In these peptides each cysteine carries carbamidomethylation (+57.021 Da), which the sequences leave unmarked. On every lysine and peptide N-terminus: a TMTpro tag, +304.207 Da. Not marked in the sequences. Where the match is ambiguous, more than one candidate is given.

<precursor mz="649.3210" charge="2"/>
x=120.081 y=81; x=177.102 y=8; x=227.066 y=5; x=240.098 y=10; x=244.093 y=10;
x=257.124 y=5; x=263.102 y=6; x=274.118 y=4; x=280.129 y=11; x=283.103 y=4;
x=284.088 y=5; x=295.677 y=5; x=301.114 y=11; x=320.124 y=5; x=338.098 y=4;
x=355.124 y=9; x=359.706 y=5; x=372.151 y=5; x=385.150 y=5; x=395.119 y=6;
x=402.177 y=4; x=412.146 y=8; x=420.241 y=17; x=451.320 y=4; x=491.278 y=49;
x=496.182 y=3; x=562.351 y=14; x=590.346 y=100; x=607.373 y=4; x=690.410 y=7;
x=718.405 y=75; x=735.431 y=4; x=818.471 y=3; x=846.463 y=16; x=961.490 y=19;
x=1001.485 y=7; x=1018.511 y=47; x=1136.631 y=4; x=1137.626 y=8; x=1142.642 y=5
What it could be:
1) DAVQQDGFN (confidence 99%)
PTMs: only the fixed ones; Chemical formula: C49[13C]7H85N13[15N]2O20; Protein match: Serine/threonine-protein phosphatase 2B catalytic subunit beta isoform (Ppp3cb, P48453); Organism: Mus musculus; Residues the ladder does not order: F8-N9
Ions assigned:
x=120.081 y=81 immonium F; x=177.102 y=8 ?; x=227.066 y=5 ?; x=240.098 y=10 ?; x=244.093 y=10 internal QD;
x=257.124 y=5 internal QQ; x=263.102 y=6 y2-17; x=274.118 y=4 ?; x=280.129 y=11 y2; x=283.103 y=4 ?;
x=284.088 y=5 ?; x=295.677 y=5 ?; x=301.114 y=11 internal QDG; x=320.124 y=5 y3-17; x=338.098 y=4 ?;
x=355.124 y=9 ?; x=359.706 y=5 ?; x=372.151 y=5 internal QQD; x=385.150 y=5 ?; x=395.119 y=6 ?;
x=402.177 y=4 ?; x=412.146 y=8 ?; x=420.241 y=17 b1; x=451.320 y=4 ?; x=491.278 y=49 b2;
x=496.182 y=3 ?; x=562.351 y=14 a3; x=590.346 y=100 b3; x=607.373 y=4 ?; x=690.410 y=7 a4;
x=718.405 y=75 b4; x=735.431 y=4 ?; x=818.471 y=3 a5; x=846.463 y=16 b5; x=961.490 y=19 b6;
x=1001.485 y=7 b7-17; x=1018.511 y=47 b7; x=1136.631 y=4 ?; x=1137.626 y=8 ?; x=1142.642 y=5 ?

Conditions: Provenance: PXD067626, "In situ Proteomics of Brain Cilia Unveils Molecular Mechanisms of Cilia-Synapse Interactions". Organism of origin: Mus musculus. Sample conditions: extract: streptavidin-enriched biotinylated proteins; fraction: fraction 1. Proteolysis was carried out with trypsin. The data were collected using HCD fragmentation.